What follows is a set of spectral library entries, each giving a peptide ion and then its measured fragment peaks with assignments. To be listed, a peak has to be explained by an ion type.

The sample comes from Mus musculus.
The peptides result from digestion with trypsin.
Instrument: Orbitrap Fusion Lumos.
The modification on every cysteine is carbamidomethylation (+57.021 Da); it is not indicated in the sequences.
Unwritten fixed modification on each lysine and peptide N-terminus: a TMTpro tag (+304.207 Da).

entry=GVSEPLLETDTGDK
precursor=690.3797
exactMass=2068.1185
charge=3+
183.149[9] (internal PL-CO)
211.144[7] (internal PL)
305.214[25] (cleaved tag)
362.235[11] (b1)
451.319[66] (y1)
461.304[17] (b2)
530.325[8] (b3-H2O)
548.336[14] (b3)
566.346[14] (y2)
623.368[22] (y3)
649.383[10] (a4)
659.367[9] (b4-H2O)
677.378[100] (b4)
688.362[24] (y10-NH3++)
724.415[13] (y4)
774.430[12] (b5)
859.519[10] (a6)
887.514[42] (b6)
END
Est. probability: 99%